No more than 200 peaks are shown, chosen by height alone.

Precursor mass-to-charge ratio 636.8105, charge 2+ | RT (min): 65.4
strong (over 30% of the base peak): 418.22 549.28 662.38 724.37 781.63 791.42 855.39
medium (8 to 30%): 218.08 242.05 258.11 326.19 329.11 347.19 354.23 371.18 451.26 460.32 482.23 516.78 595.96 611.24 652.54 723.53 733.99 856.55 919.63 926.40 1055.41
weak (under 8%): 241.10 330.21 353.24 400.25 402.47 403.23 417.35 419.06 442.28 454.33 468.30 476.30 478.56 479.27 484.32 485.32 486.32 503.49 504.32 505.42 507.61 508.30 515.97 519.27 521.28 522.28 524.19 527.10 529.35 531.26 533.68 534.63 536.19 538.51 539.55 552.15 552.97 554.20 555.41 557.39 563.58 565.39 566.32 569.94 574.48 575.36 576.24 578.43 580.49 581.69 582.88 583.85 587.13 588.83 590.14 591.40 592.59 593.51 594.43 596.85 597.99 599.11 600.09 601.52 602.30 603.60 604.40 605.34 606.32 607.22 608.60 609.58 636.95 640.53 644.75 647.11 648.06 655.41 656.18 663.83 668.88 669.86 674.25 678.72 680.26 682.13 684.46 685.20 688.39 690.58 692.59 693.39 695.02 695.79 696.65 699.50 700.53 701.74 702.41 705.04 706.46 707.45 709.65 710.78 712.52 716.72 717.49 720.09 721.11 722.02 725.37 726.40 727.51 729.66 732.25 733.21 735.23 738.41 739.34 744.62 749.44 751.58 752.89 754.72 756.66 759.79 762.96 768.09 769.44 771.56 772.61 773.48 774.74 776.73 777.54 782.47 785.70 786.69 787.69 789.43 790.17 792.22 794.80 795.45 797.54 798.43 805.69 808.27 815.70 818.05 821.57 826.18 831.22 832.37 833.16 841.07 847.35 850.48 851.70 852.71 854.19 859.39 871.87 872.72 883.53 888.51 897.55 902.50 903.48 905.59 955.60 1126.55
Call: [-17.0265]-QEIQELMAEAK (prob. 99%)
Backbone bonds with an ion: 9 of 10
Interpreted peaks: 218.08 y2 | 241.10 b2 | 326.19 a3 | 329.11 y3-H2O | 347.19 y3 | 354.23 b3 | 418.22 y4 | 419.06 y4+i | 451.26 y8-H2O²⁺ | 460.32 y8²⁺ | 482.23 b4 | 516.78 y9²⁺ | 549.28 y5 | 611.24 b5 | 662.38 y6 | 724.37 b6 | 725.37 b6+i | 791.42 y7 | 855.39 b7 | 856.55 b7+i | 919.63 y8 | 926.40 b8 | 1055.41 b9 | 1126.55 b10

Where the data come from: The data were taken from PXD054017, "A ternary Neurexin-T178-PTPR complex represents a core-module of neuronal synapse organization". The study's record names Mus musculus and Rattus norvegicus. Experimental condition: material: brain membrane fraction; treatment: affinity purification with anti-XKR6; method: Orbitrap Elite, CID top10. For digestion, trypsin was used. Fragments were measured at unit resolution, so match them within 0.5 m/z.